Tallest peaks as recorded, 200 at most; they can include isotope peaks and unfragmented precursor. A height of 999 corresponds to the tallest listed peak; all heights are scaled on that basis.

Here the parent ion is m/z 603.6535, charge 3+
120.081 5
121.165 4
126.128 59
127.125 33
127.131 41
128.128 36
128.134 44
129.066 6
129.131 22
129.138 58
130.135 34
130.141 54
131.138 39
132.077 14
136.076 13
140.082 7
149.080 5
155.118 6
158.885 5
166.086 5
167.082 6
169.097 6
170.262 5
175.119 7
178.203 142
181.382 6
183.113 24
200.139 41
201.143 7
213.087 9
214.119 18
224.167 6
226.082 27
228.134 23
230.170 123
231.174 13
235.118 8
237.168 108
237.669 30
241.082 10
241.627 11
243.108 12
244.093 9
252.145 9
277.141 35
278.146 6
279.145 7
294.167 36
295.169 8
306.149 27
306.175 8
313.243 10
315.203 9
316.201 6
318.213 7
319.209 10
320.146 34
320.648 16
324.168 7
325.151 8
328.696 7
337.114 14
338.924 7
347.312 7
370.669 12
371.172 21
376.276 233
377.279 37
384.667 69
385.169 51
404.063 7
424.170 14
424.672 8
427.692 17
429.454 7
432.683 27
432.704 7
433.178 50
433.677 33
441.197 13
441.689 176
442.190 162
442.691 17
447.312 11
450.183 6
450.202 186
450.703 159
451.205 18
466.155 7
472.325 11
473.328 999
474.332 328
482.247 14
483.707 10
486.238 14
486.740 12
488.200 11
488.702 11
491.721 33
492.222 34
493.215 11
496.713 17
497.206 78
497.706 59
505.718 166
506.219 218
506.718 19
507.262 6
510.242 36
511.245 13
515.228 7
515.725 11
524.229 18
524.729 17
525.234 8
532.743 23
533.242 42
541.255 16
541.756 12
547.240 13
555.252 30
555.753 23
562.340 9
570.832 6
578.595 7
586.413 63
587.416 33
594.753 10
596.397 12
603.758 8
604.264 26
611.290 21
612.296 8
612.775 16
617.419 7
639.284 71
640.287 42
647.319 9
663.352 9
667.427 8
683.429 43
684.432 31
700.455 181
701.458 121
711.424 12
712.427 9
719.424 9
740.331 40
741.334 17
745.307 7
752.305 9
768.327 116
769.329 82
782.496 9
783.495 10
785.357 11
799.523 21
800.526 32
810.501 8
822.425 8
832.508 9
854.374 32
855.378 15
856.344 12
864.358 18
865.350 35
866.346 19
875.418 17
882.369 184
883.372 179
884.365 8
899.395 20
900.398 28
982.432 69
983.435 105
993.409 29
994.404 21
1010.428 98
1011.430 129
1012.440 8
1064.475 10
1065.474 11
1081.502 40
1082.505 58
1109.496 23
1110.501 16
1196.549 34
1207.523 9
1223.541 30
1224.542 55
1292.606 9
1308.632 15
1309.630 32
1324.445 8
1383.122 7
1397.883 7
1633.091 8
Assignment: HRSEEENQVNLPK[TMT6plex] (99%)
Modified residues: a TMT 6/10/11-plex tag on K13
Formula: C73[13C]4H126N23[15N]O26
Monoisotopic mass: 1807.9380 Da
Matched intensity: 69%
Bond coverage: 10 of 12
Protein: GTP cyclohydrolase 1 (Gch1, Q05915)
Organism: Mus musculus
Precursor neutral mass: 1807.939 Da
Stretches of unproven order: H1-R2, S3-E4
Annotation: 376.276 (y(1)), 473.328 (y(2)), 237.168 (y(2)++), 586.413 (y(3)), 700.455 (y(4)), 799.523 (y(5)), 294.167 (b(2)), 510.242 (b(4)), 639.284 (b(5)), 320.146 (b(5)++), 768.327 (b(6)), 384.667 (b(6)++), 882.369 (b(7)), 441.689 (b(7)++), 1010.428 (b(8)), 505.718 (b(8)++), 1109.496 (b(9)), 555.252 (b(9)++), 1223.541 (b(10)), 683.429 (y(4)-NH3), 782.496 (y(5)-NH3), 277.141 (b(2)-NH3), 493.215 (b(4)-NH3), 864.358 (b(7)-H2O), 865.350 (b(7)-NH3), 432.683 (b(7)-H2O++), 433.178 (b(7)-NH3++), 993.409 (b(8)-NH3), 496.713 (b(8)-H2O++), 497.206 (b(8)-NH3++), 482.247 (a(4)), 611.290 (a(5)), 740.331 (a(6)), 854.374 (a(7)), 982.432 (a(8)), 1081.502 (a(9)), 200.139 (int. QV-CO), 214.119 (int. VN), 226.082 (int. EN-H2O), 228.134 (int. QV), 243.108 (int. NQ), 244.093 (int. EN), 230.170 (tag ion), 126.128 (tag reporter), 127.125 (tag reporter), 127.131 (tag reporter), 128.128 (tag reporter), 128.134 (tag reporter), 129.131 (tag reporter), 129.138 (tag reporter), 130.135 (tag reporter), 130.141 (tag reporter), 131.138 (tag reporter), 201.143 (int. QV-CO 13C), 231.174 (tag ion 13C), 237.669 (y(2)++ 13C), 278.146 (b(2)-NH3 13C), 295.169 (b(2) 13C), 320.648 (b(5)++ 13C), 377.279 (y(1) 13C), 385.169 (b(6)++ 13C), 433.677 (b(7)-NH3++ 13C), 442.190 (b(7)++ 13C), 442.691 (b(7)++ 13C2), 474.332 (y(2) 13C), 497.706 (b(8)-NH3++ 13C), 511.245 (b(4) 13C), 555.753 (b(9)++ 13C), 587.416 (y(3) 13C), 612.296 (a(5) 13C), 640.287 (b(5) 13C), 684.432 (y(4)-NH3 13C), 701.458 (y(4) 13C), 741.334 (a(6) 13C), 769.329 (b(6) 13C), 855.378 (a(7) 13C), 866.346 (b(7)-NH3 13C), 883.372 (b(7) 13C), 994.404 (b(8)-NH3 13C), 1110.501 (b(9) 13C)

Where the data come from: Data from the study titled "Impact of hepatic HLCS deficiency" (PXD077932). This sample is of Mus musculus origin. Recorded for this sample: run type: fraction series; material: liver; genotype: Hlcs floxed; time: 24 h fasted; tmt mix: eGFP-injected control and iCre-injected Hlcs liver knockout; fraction: 7. Digestion enzyme: trypsin. The instrument in this experiment was Orbitrap Fusion Lumos; ions were fragmented by HCD.